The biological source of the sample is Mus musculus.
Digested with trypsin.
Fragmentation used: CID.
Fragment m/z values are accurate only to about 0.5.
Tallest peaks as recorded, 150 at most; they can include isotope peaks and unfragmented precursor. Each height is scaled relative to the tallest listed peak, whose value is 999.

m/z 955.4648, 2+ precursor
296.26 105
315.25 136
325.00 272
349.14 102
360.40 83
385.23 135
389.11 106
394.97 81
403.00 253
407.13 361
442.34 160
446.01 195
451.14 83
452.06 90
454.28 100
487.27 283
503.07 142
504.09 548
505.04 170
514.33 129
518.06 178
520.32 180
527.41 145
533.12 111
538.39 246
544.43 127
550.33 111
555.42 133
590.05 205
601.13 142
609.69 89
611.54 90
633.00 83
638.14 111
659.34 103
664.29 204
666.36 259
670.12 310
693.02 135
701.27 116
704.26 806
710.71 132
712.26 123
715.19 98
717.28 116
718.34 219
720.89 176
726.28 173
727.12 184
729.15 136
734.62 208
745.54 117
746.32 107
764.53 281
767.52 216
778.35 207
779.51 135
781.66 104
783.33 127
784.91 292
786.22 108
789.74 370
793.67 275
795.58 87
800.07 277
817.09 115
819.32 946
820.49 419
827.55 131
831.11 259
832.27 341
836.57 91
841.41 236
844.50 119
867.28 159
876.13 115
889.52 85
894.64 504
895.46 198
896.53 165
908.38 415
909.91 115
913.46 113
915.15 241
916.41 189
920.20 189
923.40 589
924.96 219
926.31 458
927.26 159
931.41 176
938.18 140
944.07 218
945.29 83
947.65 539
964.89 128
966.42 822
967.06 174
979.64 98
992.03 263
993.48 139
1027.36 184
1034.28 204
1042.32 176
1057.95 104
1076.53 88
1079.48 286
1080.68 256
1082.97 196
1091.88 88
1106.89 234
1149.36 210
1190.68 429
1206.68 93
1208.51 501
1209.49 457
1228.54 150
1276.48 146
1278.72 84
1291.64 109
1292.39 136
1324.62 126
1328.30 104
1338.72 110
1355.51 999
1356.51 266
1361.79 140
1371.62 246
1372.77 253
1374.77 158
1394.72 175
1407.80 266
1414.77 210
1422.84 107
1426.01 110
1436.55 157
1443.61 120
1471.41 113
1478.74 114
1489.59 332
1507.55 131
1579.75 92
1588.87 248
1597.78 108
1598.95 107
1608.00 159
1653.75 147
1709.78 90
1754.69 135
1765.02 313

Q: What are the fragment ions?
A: 403.00 [y3 +YSK[+6.0201]] | 504.09 [y4 +T] | 704.26 [y6 +SI] | 819.32 [y7 +D] | 966.42 [y8 +F] | 1079.48 [y9 +L] | 1208.51 [y10 +E] | 1355.51 [y11 +M[+15.9949]] | 1507.55 [b13] | 926.31 [b8-H2O] | 1276.48 [b11-NH3] | 1489.59 [b13-H2O] | 505.04 [y4 iso1] | 820.49 [y7 iso1] | 927.26 [b8-H2O iso1] | 1209.49 [y10 iso1] | 1356.51 [y11 iso1]

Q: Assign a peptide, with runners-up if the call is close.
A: TPDQIM[+15.9949]ELFDSITYSK[+6.0201]
Confidence in the match: firm
Other contenders: -

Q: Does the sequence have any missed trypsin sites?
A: No site was missed.

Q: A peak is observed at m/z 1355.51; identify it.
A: The ion y11 accounts for m/z 1355.51: the last 11 residues (MELFDSITYSK), charge 1+.